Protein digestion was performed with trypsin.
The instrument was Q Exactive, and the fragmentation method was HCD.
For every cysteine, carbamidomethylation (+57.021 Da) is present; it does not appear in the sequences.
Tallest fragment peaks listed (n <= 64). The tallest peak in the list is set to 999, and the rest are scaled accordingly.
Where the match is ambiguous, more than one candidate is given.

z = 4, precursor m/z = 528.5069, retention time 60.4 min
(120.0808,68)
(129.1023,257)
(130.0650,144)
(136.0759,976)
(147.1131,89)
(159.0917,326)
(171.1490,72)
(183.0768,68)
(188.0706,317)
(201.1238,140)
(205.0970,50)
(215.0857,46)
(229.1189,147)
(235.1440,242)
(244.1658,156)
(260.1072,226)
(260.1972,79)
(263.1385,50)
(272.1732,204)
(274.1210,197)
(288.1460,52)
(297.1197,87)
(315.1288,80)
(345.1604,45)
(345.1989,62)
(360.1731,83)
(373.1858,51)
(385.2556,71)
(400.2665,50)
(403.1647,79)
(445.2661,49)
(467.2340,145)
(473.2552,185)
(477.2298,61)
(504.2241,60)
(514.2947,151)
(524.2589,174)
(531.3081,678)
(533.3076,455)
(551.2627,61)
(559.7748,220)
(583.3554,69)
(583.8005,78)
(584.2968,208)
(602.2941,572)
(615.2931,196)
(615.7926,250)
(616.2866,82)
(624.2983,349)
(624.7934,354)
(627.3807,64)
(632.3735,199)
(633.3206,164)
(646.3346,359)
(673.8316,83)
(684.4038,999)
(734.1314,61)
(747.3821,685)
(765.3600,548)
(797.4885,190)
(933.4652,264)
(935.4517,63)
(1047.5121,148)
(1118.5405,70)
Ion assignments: 147.11 (y(1)); 244.17 (y(2)); 400.27 (y(3)); 531.31 (y(4)); 646.33 (y(5)); 747.38 (y(6)); 933.47 (y(7)); 467.23 (y(7)^2); 1047.51 (y(8)); 524.26 (y(8)^2); 1118.54 (y(9)); 559.77 (y(9)^2); 624.30 (y(10)^2); 673.83 (y(11)^2); 360.17 (b(3)); 473.26 (b(4)); 602.29 (b(5)); 765.36 (b(6)); 129.10 (y(1)-H2O); 551.26 (y(9)-NH3^2); 615.29 (y(10)-H2O^2); 201.12 (internal VE-CO); 229.12 (internal VE); 235.14 (internal YV-CO); 263.14 (internal YV); 274.12 (internal CL); 297.12 (internal EAN-H2O); 315.13 (internal EAN); 345.16 (internal ACL); 403.16 (internal CLE); 504.22 (internal TDMR); 136.08 (immonium Y); 159.09 (immonium W); 615.79 (y(10)-H2O^2 13C)
Proposed sequence: KACLEYVEANWTDMRPK
Posterior probability: 0.99
Alternatives: none
Molecular formula: C92H143N25O28S2
Calculated monoisotopic mass: 2109.9976 Da
Precursor error: +0.4 ppm
Matched intensity: 63%
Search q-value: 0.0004